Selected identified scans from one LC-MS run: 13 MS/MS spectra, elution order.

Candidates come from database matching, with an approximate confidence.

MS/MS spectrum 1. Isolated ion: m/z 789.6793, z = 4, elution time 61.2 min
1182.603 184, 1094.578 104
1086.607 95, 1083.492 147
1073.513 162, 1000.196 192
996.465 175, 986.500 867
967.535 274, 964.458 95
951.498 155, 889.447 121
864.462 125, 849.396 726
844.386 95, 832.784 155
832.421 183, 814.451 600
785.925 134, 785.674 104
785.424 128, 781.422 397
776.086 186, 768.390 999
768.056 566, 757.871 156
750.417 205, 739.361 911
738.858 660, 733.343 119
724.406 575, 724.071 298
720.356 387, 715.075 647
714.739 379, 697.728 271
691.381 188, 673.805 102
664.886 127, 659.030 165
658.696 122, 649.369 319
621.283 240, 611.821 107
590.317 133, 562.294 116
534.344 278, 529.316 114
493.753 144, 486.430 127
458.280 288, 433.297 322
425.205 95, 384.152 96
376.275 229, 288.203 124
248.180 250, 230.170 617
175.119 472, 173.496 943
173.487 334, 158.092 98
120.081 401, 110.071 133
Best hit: (tmt)-LDAIGDHDRPPAK(tmt)EPVPGGNVQATSR
Probability correct: 0.90
Theoretical neutral mass: 3154.6889 Da
Fragment assignments:
imm. H 110.07
y1-NH3 158.09
y1 175.12
tag ion 230.17
b2 458.28
y10(2+) 493.75
b3 529.32
y5 562.29
b9(2+) 611.82
b14(3+) 658.70
b14(3+)+i 659.03
b16(3+) 724.07
b16(3+)+i 724.41
y20(3+) 781.42
prec-NH3(4+) 785.42
prec-NH3(4+)+i 785.67
prec-NH3(4+)+2i 785.93
b6 814.45
y8 832.42
y9 889.45
y17(2+) 967.54
y10 986.50
y19-NH3(2+) 1094.58
Likely interfering peptide: (tmt)-SC(cam)SGVEFSTSGSSNTDTGK(tmt), charge 3, m/z 789.38; its peaks: y1 376.28, y2 433.30, y3 534.34, b4 621.28, y4 649.37, b5 720.36, y5 750.42, b6 849.40, y6 864.46, y7 951.50, b7 996.47, b8 1083.49

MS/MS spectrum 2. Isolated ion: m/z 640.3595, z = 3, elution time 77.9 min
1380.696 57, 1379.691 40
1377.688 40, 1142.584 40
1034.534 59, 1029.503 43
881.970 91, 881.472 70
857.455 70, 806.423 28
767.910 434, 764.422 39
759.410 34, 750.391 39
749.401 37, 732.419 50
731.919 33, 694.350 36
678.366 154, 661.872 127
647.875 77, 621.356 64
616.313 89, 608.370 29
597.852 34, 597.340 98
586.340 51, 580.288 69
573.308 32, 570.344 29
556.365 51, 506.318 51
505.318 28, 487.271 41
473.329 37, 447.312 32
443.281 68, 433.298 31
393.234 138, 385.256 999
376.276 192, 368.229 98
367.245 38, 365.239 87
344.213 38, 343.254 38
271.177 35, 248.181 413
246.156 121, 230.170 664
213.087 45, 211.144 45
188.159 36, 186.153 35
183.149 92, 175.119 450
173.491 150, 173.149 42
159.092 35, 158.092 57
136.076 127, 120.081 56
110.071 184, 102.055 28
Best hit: (tmt)-YLGDASK(tmt)EPDPLR
Probability correct: 0.99
Theoretical neutral mass: 1918.0566 Da
Source protein: NADH dehydrogenase [ubiquinone] 1 beta subcomplex subunit 7 (NDUFB7, F1SCH1)
Fragment assignments:
imm. E 102.06
imm. Y 136.08
y1-NH3 158.09
y1 175.12
int. PL-CO 183.15
int. PL 211.14
int. PD 213.09
tag ion 230.17
y2-NH3 271.18
a1 365.24
y3-H2O 367.25
y3-NH3 368.23
y3 385.26
b1 393.23
b2 506.32
y5 597.34
y9(2+) 621.36
b8(2+) 661.87
b4 678.37
b5 749.40
b10(2+) 767.91

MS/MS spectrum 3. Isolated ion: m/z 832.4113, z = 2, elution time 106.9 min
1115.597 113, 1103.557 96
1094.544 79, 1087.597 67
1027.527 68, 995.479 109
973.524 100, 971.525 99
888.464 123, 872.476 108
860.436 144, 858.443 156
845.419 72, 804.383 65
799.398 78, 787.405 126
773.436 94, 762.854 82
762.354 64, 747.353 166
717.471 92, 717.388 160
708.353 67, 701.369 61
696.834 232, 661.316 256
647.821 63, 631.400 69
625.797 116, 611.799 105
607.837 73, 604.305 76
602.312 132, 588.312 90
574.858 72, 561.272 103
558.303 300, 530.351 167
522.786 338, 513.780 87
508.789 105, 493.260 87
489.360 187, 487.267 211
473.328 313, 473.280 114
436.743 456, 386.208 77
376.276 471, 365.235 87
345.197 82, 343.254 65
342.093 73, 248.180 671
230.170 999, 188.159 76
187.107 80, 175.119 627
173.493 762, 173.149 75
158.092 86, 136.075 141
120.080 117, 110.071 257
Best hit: (tmt)-DSEWILSGEAGDR
Probability correct: 0.90
Theoretical neutral mass: 1662.8052 Da
Fragment assignments:
y1-NH3 158.09
y1 175.12
tag ion 230.17
b1 345.20
b3 561.27
b4 747.35
y8 804.38
b5 860.44
b6 973.52
y10 1103.56
Likely interfering peptide: (tmt)-RGTGGVDTAAVADVYDISNIDR, charge 3, m/z 832.10; its peaks: y5 604.31, y6 717.39, b7 872.48, y8 995.48, y9 1094.54, b10 1115.60

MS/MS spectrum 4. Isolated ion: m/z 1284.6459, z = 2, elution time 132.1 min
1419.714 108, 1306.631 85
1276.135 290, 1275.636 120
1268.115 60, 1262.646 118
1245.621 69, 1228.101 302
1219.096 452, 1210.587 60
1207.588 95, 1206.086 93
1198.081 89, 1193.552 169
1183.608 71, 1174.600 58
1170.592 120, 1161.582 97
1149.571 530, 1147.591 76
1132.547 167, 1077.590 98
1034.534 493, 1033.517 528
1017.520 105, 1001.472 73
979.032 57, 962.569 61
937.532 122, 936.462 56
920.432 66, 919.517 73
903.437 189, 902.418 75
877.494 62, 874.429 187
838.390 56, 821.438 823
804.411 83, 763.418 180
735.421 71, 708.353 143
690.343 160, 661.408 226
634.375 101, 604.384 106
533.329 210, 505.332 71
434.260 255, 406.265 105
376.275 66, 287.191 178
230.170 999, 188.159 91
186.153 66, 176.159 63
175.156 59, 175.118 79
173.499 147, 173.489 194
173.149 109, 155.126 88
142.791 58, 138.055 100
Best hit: (tmt)-GFVTERDDILC(cam)PDC(cam)GK(tmt)DI
Probability correct: 0.99
Theoretical neutral mass: 2567.2766 Da
Fragment assignments:
tag ion 230.17
b1 287.19
a2 406.27
b2 434.26
a3 505.33
b3 533.33
y3 604.38
b4 634.38
y4 661.41
int. DC(cam)GK(tmt) 690.34
a5 735.42
b5 763.42
y5-NH3 804.41
y5 821.44
b13(2+) 874.43
int. PDC(cam)GK(tmt)D 902.42
y13(2+) 903.44
b6 919.52
y6 936.46
b7-NH3 1017.52
y7 1033.52
b8-NH3 1132.55
b8 1149.57
b16(2+) 1161.58
y8 1193.55
b17-NH3(2+) 1210.59
b17(2+) 1219.10
b9-NH3 1245.62
b9 1262.65
prec-H2O(2+) 1275.64
prec-NH3(2+) 1276.14
y9 1306.63
y10 1419.71

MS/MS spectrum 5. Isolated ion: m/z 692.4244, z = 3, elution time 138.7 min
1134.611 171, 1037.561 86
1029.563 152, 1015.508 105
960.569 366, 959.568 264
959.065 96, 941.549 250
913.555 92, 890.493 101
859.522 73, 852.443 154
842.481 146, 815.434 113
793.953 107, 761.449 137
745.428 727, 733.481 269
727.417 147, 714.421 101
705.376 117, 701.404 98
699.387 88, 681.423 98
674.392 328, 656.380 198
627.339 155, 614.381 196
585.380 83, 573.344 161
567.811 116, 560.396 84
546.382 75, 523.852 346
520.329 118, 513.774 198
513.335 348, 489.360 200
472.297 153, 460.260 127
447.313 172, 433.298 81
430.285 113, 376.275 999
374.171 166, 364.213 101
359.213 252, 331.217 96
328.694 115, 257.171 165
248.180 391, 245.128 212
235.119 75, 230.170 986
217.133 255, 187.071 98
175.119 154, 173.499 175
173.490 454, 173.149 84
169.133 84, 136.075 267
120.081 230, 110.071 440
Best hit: (tmt)-ELLESLDK(tmt)EAIK(tmt)
Probability correct: 0.99
Theoretical neutral mass: 2074.2494 Da
Fragment assignments:
tag ion 230.17
a1 331.22
b1 359.21
y1 376.28
b2 472.30
y2 489.36
y5(2+) 523.85
y3 560.40
b3 585.38
y8(2+) 681.42
b4 714.42
b10(2+) 793.95
b7 1029.56
Likely interfering peptide: (tmt)-YAPSGFYIASGDVSGK(tmt), charge 3, m/z 693.04; its peaks: y2 433.30, y3 520.33, b5 705.38, b6 852.44, b7 1015.51

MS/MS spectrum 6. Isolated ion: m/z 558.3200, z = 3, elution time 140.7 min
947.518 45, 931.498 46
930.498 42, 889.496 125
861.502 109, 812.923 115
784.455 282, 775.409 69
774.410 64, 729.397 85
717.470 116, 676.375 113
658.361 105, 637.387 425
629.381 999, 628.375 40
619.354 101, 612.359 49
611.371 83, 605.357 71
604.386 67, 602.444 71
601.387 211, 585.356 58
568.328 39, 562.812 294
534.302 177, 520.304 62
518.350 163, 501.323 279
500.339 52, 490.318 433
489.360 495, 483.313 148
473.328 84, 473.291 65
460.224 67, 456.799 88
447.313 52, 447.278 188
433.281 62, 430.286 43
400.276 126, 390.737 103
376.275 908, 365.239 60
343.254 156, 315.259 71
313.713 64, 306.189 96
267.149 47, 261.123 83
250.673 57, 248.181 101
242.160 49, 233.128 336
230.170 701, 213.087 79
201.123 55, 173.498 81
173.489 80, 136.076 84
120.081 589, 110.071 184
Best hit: (tmt)-LGTQPYFFNK(tmt)
Probability correct: 0.99
Theoretical neutral mass: 1671.9390 Da
Fragment assignments:
imm. F 120.08
imm. Y 136.08
tag ion 230.17
int. PY-CO 233.13
int. PY 261.12
a1 315.26
b1 343.25
y1 376.28
b2 400.28
y2-NH3 473.29
a3 473.33
b3-H2O 483.31
y2 490.32
b3 501.32
a4 601.39
b4-H2O 611.37
b4-NH3 612.36
b4 629.38
y3 637.39
y4 784.46
a6 861.50
b6 889.50
y5-NH3 930.50
y5-NH3+i 931.50
y5 947.52

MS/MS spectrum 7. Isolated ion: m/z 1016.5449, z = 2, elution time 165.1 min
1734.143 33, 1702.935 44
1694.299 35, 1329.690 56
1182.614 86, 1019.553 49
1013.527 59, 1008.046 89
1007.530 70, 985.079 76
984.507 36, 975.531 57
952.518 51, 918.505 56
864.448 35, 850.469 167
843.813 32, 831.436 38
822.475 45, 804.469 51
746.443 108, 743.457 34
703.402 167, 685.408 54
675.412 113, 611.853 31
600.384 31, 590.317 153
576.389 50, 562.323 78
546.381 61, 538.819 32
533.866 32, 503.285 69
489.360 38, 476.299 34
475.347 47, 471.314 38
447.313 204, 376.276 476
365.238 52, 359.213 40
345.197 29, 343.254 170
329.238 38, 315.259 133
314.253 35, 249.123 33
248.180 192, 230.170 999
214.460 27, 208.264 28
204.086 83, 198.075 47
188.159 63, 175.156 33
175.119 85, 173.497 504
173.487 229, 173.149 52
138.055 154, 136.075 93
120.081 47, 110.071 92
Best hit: (tmt)-LC(cam)SLFYTNEEVAK(tmt)
Probability correct: 0.99
Theoretical neutral mass: 2031.0753 Da
Source protein: Matrin-3 (MATR3, A0A0B8RVQ4)
Fragment assignments:
imm. F 120.08
imm. Y 136.08
tag ion 230.17
a1 315.26
b1 343.25
y1 376.28
y2 447.31
b2 503.29
y3 546.38
a3 562.32
b3 590.32
b4 703.40
y5 804.47
a5 822.48
b5 850.47
y6 918.51
prec-H2O(2+) 1007.53
b6 1013.53
y7 1019.55
y8 1182.61
y9 1329.69

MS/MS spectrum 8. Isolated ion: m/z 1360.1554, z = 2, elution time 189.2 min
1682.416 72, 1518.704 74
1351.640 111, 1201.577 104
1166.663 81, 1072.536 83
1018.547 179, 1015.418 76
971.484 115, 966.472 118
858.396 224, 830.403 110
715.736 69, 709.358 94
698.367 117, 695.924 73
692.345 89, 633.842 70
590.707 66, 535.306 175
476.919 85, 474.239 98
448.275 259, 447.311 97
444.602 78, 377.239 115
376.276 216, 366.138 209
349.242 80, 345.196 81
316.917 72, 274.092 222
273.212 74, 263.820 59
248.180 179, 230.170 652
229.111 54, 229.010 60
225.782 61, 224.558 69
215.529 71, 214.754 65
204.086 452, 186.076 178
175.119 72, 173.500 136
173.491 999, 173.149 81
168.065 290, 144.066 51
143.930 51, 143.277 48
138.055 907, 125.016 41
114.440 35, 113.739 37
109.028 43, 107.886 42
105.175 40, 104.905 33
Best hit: (tmt)-FASYC(cam)LTEPGSGSDAASLLTSAER
Probability correct: 0.90
Theoretical neutral mass: 2718.3010 Da
Source protein: Isobutyryl-CoA dehydrogenase, mitochondrial (ACAD8, A0A8D1AWR9)
Fragment assignments:
y1 175.12
tag ion 230.17
a1 349.24
b1 377.24
b2 448.28
b3 535.31
b4 698.37
a5 830.40
b5 858.40
b6 971.48
y10 1018.55
b7 1072.54
b8 1201.58
prec-NH3(2+) 1351.64

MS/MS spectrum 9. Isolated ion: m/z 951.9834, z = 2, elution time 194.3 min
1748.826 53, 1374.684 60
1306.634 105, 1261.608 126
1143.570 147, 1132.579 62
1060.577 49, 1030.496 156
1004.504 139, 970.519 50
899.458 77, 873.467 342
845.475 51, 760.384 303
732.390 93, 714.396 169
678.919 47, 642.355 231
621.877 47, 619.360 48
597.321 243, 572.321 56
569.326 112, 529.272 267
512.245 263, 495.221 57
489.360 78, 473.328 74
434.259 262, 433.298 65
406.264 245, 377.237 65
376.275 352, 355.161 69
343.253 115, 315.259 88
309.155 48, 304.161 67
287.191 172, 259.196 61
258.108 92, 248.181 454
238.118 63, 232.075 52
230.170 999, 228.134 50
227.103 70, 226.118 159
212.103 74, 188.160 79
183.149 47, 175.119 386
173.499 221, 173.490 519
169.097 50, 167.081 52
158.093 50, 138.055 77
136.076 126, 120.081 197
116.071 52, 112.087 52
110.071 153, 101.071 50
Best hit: (tmt)-GFYYLMQELPQER
Probability correct: 0.99
Theoretical neutral mass: 1901.9549 Da
Fragment assignments:
imm. Q 101.07
imm. R-NH3 112.09
imm. F 120.08
imm. Y 136.08
y1-NH3 158.09
y1 175.12
int. PQ 226.12
tag ion 230.17
int. QE 258.11
a1 259.20
b1 287.19
y2 304.16
int. PQE 355.16
a2 406.26
b2 434.26
y4-NH3 512.25
y4 529.27
a3 569.33
b3 597.32
y5 642.36
a4 732.39
b4 760.38
a5 845.48
b5 873.47
y7 899.46
b6 1004.50
y8 1030.50
b7 1132.58
y9 1143.57
b8 1261.61
y10 1306.63
b9 1374.68

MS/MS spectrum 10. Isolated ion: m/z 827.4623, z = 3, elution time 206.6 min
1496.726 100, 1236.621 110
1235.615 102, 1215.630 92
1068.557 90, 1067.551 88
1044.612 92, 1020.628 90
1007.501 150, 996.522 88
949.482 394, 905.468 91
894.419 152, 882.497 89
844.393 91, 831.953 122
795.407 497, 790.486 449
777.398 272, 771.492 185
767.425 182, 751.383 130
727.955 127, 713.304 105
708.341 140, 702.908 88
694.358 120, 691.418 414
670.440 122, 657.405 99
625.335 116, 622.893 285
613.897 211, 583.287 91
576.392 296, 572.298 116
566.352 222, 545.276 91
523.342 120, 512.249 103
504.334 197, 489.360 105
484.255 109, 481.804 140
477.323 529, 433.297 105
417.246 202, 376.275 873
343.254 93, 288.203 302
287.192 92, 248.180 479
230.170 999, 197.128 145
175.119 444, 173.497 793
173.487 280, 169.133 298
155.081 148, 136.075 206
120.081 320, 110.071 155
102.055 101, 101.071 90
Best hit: (tmt)-DTFTTPGPPYALTVVDVTK(tmt)
Probability correct: 0.90
Theoretical neutral mass: 2479.3616 Da
Fragment assignments:
imm. F 120.08
imm. Y 136.08
tag ion 230.17
y1 376.28
y2 477.32
int. PGPPY 512.25
y3 576.39
int. PGPPYA 583.29
y4 691.42
b4 694.36
b5-H2O 777.40
y5 790.49
b5 795.41
b7 949.48

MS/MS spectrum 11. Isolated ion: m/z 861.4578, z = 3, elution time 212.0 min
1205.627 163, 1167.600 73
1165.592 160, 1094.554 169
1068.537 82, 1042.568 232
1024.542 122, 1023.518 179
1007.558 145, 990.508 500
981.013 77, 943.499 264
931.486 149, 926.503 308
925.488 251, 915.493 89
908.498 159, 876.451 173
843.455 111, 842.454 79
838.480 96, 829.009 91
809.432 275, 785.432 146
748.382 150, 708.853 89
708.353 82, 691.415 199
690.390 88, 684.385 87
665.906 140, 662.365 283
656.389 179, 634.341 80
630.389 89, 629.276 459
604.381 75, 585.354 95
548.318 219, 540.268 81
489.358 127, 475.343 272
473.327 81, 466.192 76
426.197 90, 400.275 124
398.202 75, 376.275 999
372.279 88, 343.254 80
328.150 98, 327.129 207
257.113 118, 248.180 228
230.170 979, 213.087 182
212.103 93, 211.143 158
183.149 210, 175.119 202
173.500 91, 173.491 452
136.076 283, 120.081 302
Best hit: (tmt)-LNQAEGTVYPLVDDFSEVK(tmt)
Probability correct: 0.90
Theoretical neutral mass: 2581.3681 Da
Fragment assignments:
imm. F 120.08
imm. Y 136.08
tag ion 230.17
b1 343.25
y1 376.28
y2 475.34
int. PLVDD 540.27
b3 585.35
y3 604.38
b4 656.39
y4 691.42
b5 785.43
y5 838.48
b6 842.45
b7-H2O 925.49
b7 943.50
y16-H2O(2+) 990.51
b8 1042.57
y7 1068.54
y8 1167.60
b9 1205.63
Likely interfering peptide: (tmt)-GM(ox)SLNLEPDNVGVVVFGNDK(tmt), charge 3, m/z 860.12; its peaks: b4 634.34, y4 662.37, b5 748.38, y5 809.43, y6 908.50

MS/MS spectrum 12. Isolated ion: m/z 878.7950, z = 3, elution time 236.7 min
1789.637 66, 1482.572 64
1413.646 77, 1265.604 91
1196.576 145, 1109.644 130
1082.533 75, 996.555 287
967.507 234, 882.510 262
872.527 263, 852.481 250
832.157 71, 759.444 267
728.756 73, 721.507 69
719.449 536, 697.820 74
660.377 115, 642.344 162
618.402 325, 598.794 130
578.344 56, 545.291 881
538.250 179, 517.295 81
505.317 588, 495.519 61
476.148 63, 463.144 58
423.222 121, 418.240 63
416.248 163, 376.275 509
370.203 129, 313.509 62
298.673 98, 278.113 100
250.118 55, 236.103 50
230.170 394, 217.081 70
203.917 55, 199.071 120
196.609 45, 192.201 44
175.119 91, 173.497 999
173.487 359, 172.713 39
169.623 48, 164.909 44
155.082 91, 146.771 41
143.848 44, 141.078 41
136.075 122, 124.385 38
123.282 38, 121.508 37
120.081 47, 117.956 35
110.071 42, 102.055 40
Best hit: (tmt)-WEPPLDDGGSEIINYTLEK(tmt)
Probability correct: 0.99
Theoretical neutral mass: 2633.3630 Da
Fragment assignments:
imm. E 102.06
imm. Y 136.08
int. SE-H2O 199.07
int. SE 217.08
tag ion 230.17
int. NY-CO 250.12
int. NY 278.11
y1 376.28
b1 416.25
int. PPLD 423.22
y2 505.32
a2 517.30
int. PPLDD 538.25
b2 545.29
y3 618.40
b3 642.34
y4 719.45
b5 852.48
y5 882.51
b6 967.51
y6 996.56
b7 1082.53
y7 1109.64
b9 1196.58
b10-H2O 1265.60

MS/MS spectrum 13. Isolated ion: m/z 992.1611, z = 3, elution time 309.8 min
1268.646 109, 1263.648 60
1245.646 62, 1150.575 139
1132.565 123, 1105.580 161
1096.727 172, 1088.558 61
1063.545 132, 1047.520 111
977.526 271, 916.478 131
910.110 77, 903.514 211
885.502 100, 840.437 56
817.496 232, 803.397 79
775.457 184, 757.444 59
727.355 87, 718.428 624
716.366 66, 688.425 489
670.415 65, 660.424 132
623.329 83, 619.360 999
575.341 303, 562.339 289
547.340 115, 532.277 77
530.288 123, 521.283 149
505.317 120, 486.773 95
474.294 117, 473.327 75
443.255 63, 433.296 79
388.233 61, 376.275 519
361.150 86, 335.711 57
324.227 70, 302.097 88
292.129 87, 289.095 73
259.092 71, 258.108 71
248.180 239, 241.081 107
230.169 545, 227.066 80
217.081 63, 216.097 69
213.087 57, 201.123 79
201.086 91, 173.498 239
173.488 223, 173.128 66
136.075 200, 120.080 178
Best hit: (tmt)-MLTISQC(cam)SLADDAAYQC(cam)VVGGEK(tmt)
Probability correct: 0.99
Theoretical neutral mass: 2973.4652 Da
Fragment assignments:
imm. Y 136.08
int. IS-CO 173.13
int. IS 201.12
int. SQ 216.10
tag ion 230.17
int. DAA 258.11
int. QC(cam) 289.10
int. YQ 292.13
int. ADD 302.10
int. C(cam)SL 361.15
y1 376.28
b2 474.29
y2 505.32
y3 562.34
b3 575.34
y4 619.36
b4-H2O 670.42
b4 688.43
y5 718.43
b5-H2O 757.44
b5 775.46
y6 817.50
b6-H2O 885.50
b6 903.51
y7 977.53
b7 1063.55
y8-NH3 1088.56
y8 1105.58
b8-H2O 1132.57
b8 1150.58
b9-H2O 1245.65
y9 1268.65

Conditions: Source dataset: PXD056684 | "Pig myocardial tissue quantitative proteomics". Taxonomy: Sus scrofa domesticus. Sample conditions: strain: Large White; material: myocardial tissue. Proteins were proteolysed with trypsin. Setup: Orbitrap Fusion, HCD.